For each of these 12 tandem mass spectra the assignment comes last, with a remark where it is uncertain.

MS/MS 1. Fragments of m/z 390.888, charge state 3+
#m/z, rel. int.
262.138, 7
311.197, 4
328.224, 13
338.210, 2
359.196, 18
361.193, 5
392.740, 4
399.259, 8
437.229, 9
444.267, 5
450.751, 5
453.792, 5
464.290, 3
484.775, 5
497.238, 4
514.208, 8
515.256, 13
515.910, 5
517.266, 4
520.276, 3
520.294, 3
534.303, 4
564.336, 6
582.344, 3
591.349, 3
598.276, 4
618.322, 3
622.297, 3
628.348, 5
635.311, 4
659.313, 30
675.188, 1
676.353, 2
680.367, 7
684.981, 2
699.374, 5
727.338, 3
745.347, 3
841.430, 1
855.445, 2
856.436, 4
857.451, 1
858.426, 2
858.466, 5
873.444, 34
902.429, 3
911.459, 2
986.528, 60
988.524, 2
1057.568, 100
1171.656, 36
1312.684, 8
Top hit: LALK(hib)YHPDK 0.90
Formula: C55H87N13O15
Intensity explained: 61%
Residues the ladder does not order: D8-K9
Peaks accounted for: 262.138 is y2, 359.196 is y3, 659.313 is y5, 873.444 is y6, 437.229 is y6++, 986.528 is y7, 1057.568 is y8, 338.210 is b5++, 855.445 is y6-H2O, 856.436 is y6-NH3, 520.276 is y8-H2O++, 328.224 is LK(hib) internal, 399.259 is ALK(hib) internal, 628.348 is LK(hib)YH internal

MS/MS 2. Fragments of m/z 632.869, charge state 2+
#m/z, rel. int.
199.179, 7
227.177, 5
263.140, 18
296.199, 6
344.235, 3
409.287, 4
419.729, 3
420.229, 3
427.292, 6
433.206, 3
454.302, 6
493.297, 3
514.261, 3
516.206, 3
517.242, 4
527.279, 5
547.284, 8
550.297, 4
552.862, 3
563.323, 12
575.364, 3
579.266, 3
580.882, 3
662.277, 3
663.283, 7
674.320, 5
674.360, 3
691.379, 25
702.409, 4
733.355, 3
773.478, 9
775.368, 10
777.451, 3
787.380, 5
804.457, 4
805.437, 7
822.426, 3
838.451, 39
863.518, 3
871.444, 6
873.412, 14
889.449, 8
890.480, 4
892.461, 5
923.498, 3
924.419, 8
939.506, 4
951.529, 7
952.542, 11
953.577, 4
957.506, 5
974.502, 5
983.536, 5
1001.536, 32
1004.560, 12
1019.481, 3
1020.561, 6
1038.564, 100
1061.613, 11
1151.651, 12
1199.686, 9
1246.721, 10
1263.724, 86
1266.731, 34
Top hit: LISLFQAMK(hib)K 0.80; or LISLFQAMKK(hib) 0.05
Peaks accounted for for the first candidate: 563.323 is y4, 691.379 is y5, 838.451 is y6, 419.729 is y6++, 951.529 is y7, 1038.564 is y8, 1151.651 is y9, 227.177 is b2, 427.292 is b4, 674.360 is y5-NH3, 1020.561 is y8-H2O, 296.199 is b3-H2O, 199.179 is a2, 420.229 is y6++ isotope

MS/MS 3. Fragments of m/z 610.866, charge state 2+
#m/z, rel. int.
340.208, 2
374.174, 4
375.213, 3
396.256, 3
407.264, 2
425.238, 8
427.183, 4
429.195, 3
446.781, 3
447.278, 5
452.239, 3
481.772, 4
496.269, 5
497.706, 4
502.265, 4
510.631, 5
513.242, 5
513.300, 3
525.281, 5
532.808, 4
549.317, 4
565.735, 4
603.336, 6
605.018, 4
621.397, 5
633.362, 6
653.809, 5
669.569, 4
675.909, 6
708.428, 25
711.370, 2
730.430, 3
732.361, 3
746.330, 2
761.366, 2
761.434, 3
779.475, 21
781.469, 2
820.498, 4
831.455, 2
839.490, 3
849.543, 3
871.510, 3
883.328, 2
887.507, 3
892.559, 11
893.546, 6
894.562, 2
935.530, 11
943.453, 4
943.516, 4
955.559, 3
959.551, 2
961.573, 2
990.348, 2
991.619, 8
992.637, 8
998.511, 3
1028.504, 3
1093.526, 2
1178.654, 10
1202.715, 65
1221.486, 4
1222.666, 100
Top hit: QTVLASK(hib)FLK 0.85; or something else 0.15
Formula: C57H97N13O16
Intensity explained: 21%
Residues the ladder does not order: Q1-T2, F8-K10
Peaks accounted for: 407.264 is y3, 621.397 is y4, 708.428 is y5, 779.475 is y6, 892.559 is y7, 446.781 is y7++, 991.619 is y8, 513.300 is b5, 425.238 is b4-NH3, 496.269 is b5-NH3, 943.516 is b8-H2O

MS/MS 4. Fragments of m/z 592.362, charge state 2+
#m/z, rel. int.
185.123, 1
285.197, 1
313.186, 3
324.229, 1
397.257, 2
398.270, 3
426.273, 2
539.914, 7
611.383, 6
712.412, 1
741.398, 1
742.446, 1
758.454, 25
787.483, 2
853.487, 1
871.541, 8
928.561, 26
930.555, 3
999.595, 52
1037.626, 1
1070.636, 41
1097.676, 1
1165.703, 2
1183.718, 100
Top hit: IAAGIFK(hib)HLK 0.90
Formula: C57H94N14O13
Intensity explained: 92%
Residues the ladder does not order: H8-L9
Peaks accounted for: 397.257 is y3, 611.383 is y4, 758.454 is y5, 871.541 is y6, 928.561 is y7, 999.595 is y8, 1070.636 is y9, 313.186 is b4, 426.273 is b5, 787.483 is b7, 1037.626 is b9, 1183.718 is prec

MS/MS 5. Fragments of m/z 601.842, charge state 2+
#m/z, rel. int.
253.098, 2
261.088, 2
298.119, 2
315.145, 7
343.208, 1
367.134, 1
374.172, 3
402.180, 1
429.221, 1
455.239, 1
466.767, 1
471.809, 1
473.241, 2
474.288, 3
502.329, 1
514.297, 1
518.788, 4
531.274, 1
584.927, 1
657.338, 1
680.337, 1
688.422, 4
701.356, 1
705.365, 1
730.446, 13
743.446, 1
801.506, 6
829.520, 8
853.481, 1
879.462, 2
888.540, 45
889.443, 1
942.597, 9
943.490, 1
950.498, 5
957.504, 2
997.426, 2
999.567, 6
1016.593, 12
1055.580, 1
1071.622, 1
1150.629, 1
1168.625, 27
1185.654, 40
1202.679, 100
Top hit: MELVEVLK(hib)R 0.40; or something else 0.60
Peaks accounted for: 502.329 is y3, 730.446 is y5, 829.520 is y6, 942.597 is y7, 471.809 is y7++, 1071.622 is y8, 261.088 is b2, 374.172 is b3, 473.241 is b4, 701.356 is b6, 455.239 is b4-H2O, 1202.679 is prec

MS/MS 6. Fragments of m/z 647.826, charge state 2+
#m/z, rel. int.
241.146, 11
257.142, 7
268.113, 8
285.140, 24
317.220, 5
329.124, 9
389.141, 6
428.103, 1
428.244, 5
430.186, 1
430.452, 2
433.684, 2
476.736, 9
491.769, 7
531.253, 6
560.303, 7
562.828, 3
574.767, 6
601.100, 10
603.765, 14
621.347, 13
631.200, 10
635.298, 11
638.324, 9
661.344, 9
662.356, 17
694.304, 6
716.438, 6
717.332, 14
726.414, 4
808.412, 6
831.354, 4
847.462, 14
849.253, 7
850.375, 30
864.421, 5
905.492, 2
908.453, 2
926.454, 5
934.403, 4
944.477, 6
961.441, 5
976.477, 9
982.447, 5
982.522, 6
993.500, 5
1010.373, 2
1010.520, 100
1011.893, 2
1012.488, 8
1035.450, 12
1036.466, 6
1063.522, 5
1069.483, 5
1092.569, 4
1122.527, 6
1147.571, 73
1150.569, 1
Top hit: FHYK(cm)TDQGIK 0.75; or something else 0.25
Peaks accounted for: 317.220 is y3, 560.303 is y5, 661.344 is y6, 847.462 is y7, 1010.520 is y8, 1147.571 is y9, 285.140 is b2, 850.375 is b6, 1035.450 is b8, 574.767 is b9++, 428.244 is y4-NH3, 993.500 is y8-NH3, 430.186 is b3-H2O, 717.332 is b5-H2O, 257.142 is a2

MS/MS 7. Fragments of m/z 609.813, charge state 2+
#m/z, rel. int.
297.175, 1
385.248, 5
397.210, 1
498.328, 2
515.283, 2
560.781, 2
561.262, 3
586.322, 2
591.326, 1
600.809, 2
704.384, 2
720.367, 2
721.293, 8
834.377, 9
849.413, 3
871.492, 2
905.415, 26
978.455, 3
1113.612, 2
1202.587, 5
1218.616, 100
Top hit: VK(hib)ALC(cam)AEADR 0.40; or something else 0.60
Peaks accounted for: 561.262 is y5, 721.293 is y6, 834.377 is y7, 905.415 is y8, 385.248 is b3, 498.328 is b4, 600.809 is prec-H2O++, 1218.616 is prec

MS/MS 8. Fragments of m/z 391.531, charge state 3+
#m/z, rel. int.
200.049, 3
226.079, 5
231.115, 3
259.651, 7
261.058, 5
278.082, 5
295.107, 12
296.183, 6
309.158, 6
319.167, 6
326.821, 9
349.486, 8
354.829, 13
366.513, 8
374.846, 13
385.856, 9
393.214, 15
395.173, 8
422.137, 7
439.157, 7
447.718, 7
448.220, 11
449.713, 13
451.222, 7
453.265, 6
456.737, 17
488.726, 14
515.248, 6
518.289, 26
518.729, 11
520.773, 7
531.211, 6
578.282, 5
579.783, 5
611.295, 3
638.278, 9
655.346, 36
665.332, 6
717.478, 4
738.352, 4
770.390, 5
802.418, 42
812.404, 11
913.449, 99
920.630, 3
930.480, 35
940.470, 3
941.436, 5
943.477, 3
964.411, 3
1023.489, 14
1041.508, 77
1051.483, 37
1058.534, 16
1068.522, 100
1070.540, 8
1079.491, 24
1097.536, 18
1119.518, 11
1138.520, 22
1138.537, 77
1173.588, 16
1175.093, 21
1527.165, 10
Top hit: NQQFHK(hib)ER 0.90
Formula: C50H77N17O16
Intensity explained: 38%
Residues the ladder does not order: K6-R8
Peaks accounted for: 518.289 is y3, 259.651 is y3++, 655.346 is y4, 802.418 is y5, 930.480 is y6, 1058.534 is y7, 913.449 is y6-NH3, 456.737 is y6-H2O++, 1041.508 is y7-NH3, 520.773 is y7-H2O++, 226.079 is b2-NH3, 638.278 is b5-NH3, 385.856 is prec-NH3+++

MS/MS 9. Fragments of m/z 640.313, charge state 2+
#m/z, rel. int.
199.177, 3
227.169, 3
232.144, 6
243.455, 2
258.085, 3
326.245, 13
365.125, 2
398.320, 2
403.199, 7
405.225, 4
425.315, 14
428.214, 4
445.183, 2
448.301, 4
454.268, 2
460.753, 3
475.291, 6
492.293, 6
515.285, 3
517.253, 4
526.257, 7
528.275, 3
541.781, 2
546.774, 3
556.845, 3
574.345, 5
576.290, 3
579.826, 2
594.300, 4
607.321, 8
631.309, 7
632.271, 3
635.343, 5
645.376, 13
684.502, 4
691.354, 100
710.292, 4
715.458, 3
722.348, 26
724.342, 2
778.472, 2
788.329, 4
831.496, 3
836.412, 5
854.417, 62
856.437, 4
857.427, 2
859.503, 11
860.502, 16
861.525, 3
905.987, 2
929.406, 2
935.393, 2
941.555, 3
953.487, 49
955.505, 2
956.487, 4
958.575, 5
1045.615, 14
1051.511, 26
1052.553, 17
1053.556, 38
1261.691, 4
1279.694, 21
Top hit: DLDK(hib)DDFLGR 0.90
Formula: C55H86N14O21
Intensity explained: 16%
Residues the ladder does not order: D1-L2, D3-K4, G9-R10
Peaks accounted for: 232.144 is y2, 492.293 is y4, 607.321 is y5, 722.348 is y6, 1051.511 is y8, 526.257 is y8++, 788.329 is b6, 935.393 is b7, 517.253 is y8-H2O++, 631.309 is prec-H2O++

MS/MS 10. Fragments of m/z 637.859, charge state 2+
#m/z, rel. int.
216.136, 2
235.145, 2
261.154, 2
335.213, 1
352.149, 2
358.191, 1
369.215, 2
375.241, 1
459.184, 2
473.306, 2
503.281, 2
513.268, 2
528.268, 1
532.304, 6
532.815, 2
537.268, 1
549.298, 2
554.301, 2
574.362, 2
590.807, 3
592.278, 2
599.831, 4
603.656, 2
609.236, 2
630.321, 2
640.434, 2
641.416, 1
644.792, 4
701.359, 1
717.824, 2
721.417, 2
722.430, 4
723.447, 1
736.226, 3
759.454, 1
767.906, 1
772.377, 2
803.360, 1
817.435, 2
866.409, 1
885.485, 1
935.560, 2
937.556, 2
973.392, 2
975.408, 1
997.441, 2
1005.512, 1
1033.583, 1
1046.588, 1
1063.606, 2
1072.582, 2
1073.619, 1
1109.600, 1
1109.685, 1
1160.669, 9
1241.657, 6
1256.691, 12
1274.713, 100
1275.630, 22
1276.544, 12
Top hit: NPQK(hib)FTVLGGK 0.40; or something else 0.60
Peaks accounted for: 261.154 is y3, 473.306 is y5, 574.362 is y6, 721.417 is y7, 935.560 is y8, 1063.606 is y9, 532.304 is y9++, 1160.669 is y10, 554.301 is b4, 701.359 is b5, 1046.588 is y9-NH3, 537.268 is b4-NH3, 1274.713 is prec

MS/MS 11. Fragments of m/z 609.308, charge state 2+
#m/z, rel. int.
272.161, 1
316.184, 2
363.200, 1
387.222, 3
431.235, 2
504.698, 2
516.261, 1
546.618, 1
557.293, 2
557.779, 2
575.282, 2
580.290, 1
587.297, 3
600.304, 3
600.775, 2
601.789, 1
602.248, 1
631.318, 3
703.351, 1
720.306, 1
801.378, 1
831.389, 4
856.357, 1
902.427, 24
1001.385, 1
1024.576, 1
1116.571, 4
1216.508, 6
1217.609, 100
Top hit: TK(hib)AEAAEAANR 0.90
Formula: C49H84N16O20
Intensity explained: 82%
Residues the ladder does not order: A6-E7, A8-R11
Peaks accounted for: 431.235 is y4, 631.318 is y6, 831.389 is y8, 902.427 is y9, 1116.571 is y10, 316.184 is b2, 387.222 is b3, 516.261 is b4, 587.297 is b5, 600.304 is prec-H2O++, 1217.609 is prec

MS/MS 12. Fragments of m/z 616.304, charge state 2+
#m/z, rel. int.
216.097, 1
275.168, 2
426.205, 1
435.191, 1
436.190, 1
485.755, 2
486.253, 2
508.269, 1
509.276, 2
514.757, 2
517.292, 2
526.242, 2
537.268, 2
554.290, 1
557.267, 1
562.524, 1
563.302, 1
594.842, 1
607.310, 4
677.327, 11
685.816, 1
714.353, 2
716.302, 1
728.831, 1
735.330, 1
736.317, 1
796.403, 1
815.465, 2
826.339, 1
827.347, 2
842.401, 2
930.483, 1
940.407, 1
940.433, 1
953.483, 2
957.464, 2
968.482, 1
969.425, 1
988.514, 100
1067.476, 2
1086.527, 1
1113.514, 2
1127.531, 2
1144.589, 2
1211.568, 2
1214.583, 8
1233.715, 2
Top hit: ENPK(hib)C(cam)EIQK 0.90
Formula: C51H86N14O19S
Intensity explained: 68%
Residues the ladder does not order: E1-N2, P3-K4, E6-I7, Q8-K9
Peaks accounted for: 275.168 is y2, 517.292 is y4, 677.327 is y5, 988.514 is y7, 485.755 is y7-H2O++, 486.253 is y7-NH3++, 537.268 is b4-H2O, 826.339 is b6-H2O, 940.407 is b7-NH3, 1067.476 is b8-H2O, 216.097 is a2, 714.353 is PK(hib)C(cam)EI internal

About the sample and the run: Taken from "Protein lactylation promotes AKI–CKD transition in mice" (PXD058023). Source species: Mus musculus. Cleaved with trypsin. Spectra were acquired on timsTOF Pro. Multiply charged fragments may be listed at their singly charged m/z, since the data were charge-deconvoluted.